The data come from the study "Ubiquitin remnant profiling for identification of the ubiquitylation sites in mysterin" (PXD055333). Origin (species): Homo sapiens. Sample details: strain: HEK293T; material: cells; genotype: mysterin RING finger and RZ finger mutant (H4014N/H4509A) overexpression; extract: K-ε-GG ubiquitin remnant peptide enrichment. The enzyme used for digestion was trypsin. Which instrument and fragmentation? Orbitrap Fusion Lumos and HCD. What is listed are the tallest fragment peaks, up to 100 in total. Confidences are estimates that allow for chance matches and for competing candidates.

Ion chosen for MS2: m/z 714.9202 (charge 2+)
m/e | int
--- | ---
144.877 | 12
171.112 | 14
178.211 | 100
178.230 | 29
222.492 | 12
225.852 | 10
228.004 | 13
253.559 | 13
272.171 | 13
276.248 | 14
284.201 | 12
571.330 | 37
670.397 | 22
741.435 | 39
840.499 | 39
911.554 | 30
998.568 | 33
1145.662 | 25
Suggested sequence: AVLFSAVAVGK(gg)PR - 0.99
PTMs: a diglycine remnant of ubiquitin on K11
Chemical formula: C65H109N19O17
Mass error: +0.7 ppm
Explained intensity: 51%
Bonds covered: 9 of 12
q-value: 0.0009
Protein match: Serine/threonine-protein phosphatase PGAM5, mitochondrial (PGAM5, Q96HS1)
Residues: 20-32
Observed mass: 1427.826 Da
Identified fragments:
- b2, 171.112
- y2, 272.171
- b3, 284.201
- y4, 571.330
- y5, 670.397
- y6, 741.435
- y7, 840.499
- y8, 911.554
- y9, 998.568